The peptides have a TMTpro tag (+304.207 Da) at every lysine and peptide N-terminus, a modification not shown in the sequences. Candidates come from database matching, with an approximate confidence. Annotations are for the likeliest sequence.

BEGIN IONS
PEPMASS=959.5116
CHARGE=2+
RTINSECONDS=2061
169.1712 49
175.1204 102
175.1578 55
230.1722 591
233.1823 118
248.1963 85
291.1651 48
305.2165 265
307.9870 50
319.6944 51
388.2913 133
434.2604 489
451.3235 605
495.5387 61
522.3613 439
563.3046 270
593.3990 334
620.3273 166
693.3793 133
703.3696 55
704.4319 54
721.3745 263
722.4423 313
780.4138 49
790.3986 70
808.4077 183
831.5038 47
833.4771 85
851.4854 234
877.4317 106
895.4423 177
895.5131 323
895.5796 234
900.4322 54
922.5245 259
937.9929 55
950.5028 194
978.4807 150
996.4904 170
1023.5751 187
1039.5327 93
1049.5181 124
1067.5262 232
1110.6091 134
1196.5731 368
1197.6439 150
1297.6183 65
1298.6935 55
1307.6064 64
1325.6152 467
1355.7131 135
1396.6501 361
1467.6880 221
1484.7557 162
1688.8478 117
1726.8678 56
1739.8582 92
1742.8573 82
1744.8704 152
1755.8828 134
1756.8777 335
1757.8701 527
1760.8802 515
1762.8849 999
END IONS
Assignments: [(451.3235, "y1"), (522.3613, "y2"), (593.3990, "y3"), (722.4423, "y4"), (851.4854, "y5"), (922.5245, "y6"), (1023.5751, "y7"), (1110.6091, "y8"), (1197.6439, "y9"), (1298.6935, "y10"), (1355.7131, "y11"), (1484.7557, "y12"), (434.2604, "b1"), (563.3046, "b2"), (620.3273, "b3"), (721.3745, "b4"), (808.4077, "b5"), (895.4423, "b6"), (996.4904, "b7"), (1067.5262, "b8"), (1196.5731, "b9"), (1325.6152, "b10"), (1396.6501, "b11"), (1467.6880, "b12"), (704.4319, "y4-18"), (833.4771, "y5-18"), (703.3696, "b4-18"), (790.3986, "b5-18"), (877.4317, "b6-18"), (978.4807, "b7-18"), (1049.5181, "b8-18"), (1307.6064, "b10-18"), (693.3793, "a4"), (780.4138, "a5"), (1039.5327, "a8"), (1297.6183, "a10"), (950.5028, "precursor-18^2"), (305.2165, "whole tag")]
Assignment: EEGTSSTAEEAAK (99%)
Elemental formula: C67[13C]14H134N16[15N]4O32 | Calculated mass: 1916.9824 Da | Precursor error: +13.7 ppm | Intensity explained: 61% | Bond coverage: 12 of 12 | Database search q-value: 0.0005 | Species: Mus musculus | Measured neutral mass: 1917.009 Da | Order not fixed by the main ion series: none

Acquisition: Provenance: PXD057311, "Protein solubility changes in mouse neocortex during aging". Organism(s): Mus musculus. Conditions of this sample: run type: fraction series; material: neocortex; fraction: basic pH fraction 20. For digestion, trypsin was used. How were the spectra acquired? On Orbitrap Exploris 480, using HCD.